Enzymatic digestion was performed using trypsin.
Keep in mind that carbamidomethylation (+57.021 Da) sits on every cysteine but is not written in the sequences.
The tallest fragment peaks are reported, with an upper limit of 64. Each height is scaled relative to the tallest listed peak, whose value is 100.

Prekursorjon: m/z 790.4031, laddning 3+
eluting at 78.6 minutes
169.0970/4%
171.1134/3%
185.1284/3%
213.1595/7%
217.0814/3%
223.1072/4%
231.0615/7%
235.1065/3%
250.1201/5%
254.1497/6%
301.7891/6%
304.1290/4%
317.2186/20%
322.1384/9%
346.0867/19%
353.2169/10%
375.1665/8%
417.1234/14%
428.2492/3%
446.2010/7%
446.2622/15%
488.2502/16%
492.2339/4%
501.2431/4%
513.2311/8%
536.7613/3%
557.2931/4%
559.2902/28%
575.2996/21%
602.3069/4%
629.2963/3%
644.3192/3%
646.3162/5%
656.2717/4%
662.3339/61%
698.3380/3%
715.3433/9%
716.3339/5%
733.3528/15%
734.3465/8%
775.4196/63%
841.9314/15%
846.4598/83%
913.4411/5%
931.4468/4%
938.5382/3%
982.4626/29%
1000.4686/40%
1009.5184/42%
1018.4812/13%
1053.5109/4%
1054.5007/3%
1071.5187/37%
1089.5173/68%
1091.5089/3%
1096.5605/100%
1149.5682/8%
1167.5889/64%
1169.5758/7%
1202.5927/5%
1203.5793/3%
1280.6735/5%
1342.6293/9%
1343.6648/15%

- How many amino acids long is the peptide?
  23 residues long.

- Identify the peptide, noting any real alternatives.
  APYNISSPTSAIASYALSEEGLK
Assignment confidence: 99%

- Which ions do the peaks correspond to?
  y10 (1096.5605) | y8 (846.4598) | b11 (1089.5173) | y11 (1167.5889) | y7 (775.4196) | y6 (662.3339) | y9 (1009.5184) | b10-H2O (1000.4686) | b11-H2O (1071.5187) | b5 (559.2902) | y5 (575.2996) | y3 (317.2186) | internal-PYNI (488.2502) | b7 (733.3528) | b14-NH3 (1343.6648) | y4 (446.2622) | b10 (1018.4812) | internal-ASY (322.1384) | b7-H2O (715.3433) | internal-PYN (375.1665) | y22++ (1149.5682) | b4 (446.2010) | b7-NH3 (716.3339) | b9-H2O (913.4411) | y12 (1280.6735) | b6 (646.3162) | b12 (1202.5927) | b9 (931.4468) | internal-ASY-H2O (304.1290) | y5-H2O (557.2931) | b2 (169.0970) | internal-AI (185.1284) | internal-SE (217.0814) | internal-YA (235.1065) | internal-GL (171.1134) | y4-H2O (428.2492) | b6-NH3 (629.2963) | y6-H2O (644.3192)